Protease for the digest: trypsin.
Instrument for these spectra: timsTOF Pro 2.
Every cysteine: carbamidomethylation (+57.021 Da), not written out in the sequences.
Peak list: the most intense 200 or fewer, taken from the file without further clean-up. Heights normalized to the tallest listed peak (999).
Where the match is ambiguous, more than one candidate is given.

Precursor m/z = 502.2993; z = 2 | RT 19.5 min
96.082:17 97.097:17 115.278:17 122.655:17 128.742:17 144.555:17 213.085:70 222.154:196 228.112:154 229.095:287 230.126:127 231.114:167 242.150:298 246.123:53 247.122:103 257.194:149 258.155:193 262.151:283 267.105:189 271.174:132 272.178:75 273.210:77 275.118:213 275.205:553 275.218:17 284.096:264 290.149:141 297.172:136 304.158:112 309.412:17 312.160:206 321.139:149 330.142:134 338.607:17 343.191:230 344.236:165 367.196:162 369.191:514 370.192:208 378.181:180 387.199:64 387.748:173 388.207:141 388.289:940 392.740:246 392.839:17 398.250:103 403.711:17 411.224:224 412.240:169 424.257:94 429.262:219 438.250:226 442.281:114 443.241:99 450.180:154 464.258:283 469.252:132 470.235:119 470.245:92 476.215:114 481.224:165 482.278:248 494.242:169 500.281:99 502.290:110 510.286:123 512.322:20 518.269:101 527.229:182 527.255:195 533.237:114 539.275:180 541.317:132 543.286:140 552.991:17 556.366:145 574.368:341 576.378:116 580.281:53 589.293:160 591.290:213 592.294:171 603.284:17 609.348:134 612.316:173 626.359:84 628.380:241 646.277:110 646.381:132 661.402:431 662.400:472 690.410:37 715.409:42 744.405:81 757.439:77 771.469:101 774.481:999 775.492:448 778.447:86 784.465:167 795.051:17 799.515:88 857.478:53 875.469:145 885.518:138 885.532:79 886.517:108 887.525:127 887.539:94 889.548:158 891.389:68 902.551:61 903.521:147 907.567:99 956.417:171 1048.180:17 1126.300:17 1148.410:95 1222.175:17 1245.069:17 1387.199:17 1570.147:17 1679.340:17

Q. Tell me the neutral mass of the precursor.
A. The neutral mass is 1002.584 Da, from (m/z − 1.00728) × 2.

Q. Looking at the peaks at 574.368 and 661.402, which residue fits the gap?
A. Subtraction gives 87.034, which matches the residue mass of serine (S) (87.032).

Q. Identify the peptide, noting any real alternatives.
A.
1. TQLSWLKK	almost certain

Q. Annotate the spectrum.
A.
b2-NH3 213.085
y2-H2O 257.194
y2 275.205
b3 343.191
internal LSW-H2O 369.191
internal LSW-H2O M+1 370.192
internal LSW 387.199
y6 2+ 387.748
y3 388.289
internal LSWL 500.281
y4 574.368
y5 661.402
y6 774.481
b7 857.478
y7-NH3 885.518
y7-NH3 M+1 886.517
y7 902.551

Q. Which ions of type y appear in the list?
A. y2, y3, y4, y5, y6 and y7.

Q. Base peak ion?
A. Peak at m/z 774.481, assigned y6: the last 6 residues (LSWLKK), charge 1+.